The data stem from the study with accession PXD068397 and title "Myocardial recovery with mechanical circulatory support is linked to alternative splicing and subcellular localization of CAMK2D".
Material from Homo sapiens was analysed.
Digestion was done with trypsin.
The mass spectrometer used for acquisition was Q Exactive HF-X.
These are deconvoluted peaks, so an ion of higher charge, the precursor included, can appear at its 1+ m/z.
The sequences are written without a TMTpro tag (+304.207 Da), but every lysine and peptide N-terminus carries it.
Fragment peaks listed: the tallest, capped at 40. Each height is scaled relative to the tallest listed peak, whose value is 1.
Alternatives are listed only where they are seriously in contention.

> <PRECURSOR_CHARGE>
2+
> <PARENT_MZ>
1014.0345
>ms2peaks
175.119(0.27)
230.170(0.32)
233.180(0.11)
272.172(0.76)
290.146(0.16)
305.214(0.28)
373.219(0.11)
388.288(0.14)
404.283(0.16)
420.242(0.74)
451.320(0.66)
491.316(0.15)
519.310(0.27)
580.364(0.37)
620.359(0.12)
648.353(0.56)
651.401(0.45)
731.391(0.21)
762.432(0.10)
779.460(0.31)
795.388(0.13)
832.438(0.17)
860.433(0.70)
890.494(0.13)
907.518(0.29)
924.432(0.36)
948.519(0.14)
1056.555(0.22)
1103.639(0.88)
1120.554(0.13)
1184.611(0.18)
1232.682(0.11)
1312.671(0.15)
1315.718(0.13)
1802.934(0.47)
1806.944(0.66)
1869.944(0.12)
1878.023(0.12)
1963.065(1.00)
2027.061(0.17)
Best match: DVEM(+15.99)EPVQQAEK, 99%
Molecular formula: C74[13C]14H145N17[15N]4O30S
Precursor error: +0.3 ppm
Cleavages seen: 10 of 11
Source protein: Rho-associated protein kinase 1 (ROCK1, Q13464)
Position in protein: 1209-1220
Neutral mass: 2026.054 Da
Order taken from the database: P6-V7
Ion assignments: cleaved tag at 305.214, b1 at 420.242, y1 at 451.320, a2 at 491.316, b2 at 519.310, y2 at 580.364, a3 at 620.359, b3 at 648.353, y3 at 651.401, b4-CH4SO at 731.391, y4-NH3 at 762.432, y4 at 779.460, b4 at 795.388, b5-CH4SO at 860.433, y5-NH3 at 890.494, y5 at 907.518, b5 at 924.432, b7-CH4SO at 1056.555, y7 at 1103.639, b7 at 1120.554, b8-CH4SO at 1184.611, y8 at 1232.682, b9-CH4SO at 1312.671, y9-CH4SO at 1315.718, prec at 2027.061